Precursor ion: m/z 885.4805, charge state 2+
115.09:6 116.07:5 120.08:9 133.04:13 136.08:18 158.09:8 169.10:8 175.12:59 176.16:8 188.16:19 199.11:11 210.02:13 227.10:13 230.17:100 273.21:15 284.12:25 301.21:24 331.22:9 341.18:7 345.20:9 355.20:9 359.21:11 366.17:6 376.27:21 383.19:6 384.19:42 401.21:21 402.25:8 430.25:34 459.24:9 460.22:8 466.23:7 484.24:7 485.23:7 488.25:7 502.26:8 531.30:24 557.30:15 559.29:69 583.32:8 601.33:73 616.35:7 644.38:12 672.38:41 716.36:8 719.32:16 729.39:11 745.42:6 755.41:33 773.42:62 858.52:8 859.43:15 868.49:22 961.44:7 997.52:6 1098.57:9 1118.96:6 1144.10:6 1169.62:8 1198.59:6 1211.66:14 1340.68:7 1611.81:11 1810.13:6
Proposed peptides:
#1 [TMT6plex]-AEEITIPADVTPER	99%
Mods: a TMT 6/10/11-plex tag on the N-terminus; Formula: C74[13C]4H129N18[15N]O27; Bond coverage: 10 of 13; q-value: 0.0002; Protein match: Mitochondrial Rho GTPase 1 (RHOT1, Q8IXI2); Protein positions: 37-50; Organism: Homo sapiens; Precursor neutral mass: 1768.946 Da
Peak annotations:
m/z 158.09: y1-17
m/z 169.10: internal-PA
m/z 175.12: y1
m/z 199.11: internal-TP
m/z 227.10: internal-PE
m/z 230.17: intact tag
m/z 273.21: a1
m/z 284.12: internal-PAD
m/z 301.21: b1
m/z 383.19: internal-PADV
m/z 384.19: y3-17
m/z 401.21: y3
m/z 402.25: a2
m/z 430.25: b2
m/z 484.24: internal-PADVT
m/z 485.23: y4-17
m/z 502.26: y4
m/z 531.30: a3
m/z 559.29: b3
m/z 583.32: y5-18
m/z 601.33: y5
m/z 672.38: b4
m/z 716.36: y6
m/z 745.42: a5
m/z 755.41: b5-18
m/z 773.42: b5
m/z 868.49: b6-18
m/z 997.52: y9
m/z 1098.57: y10
m/z 1169.62: b9
m/z 1211.66: y11

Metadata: The sample was obtained from Homo sapiens. Proteins were subjected to digestion with trypsin. Analysis was carried out on Q Exactive.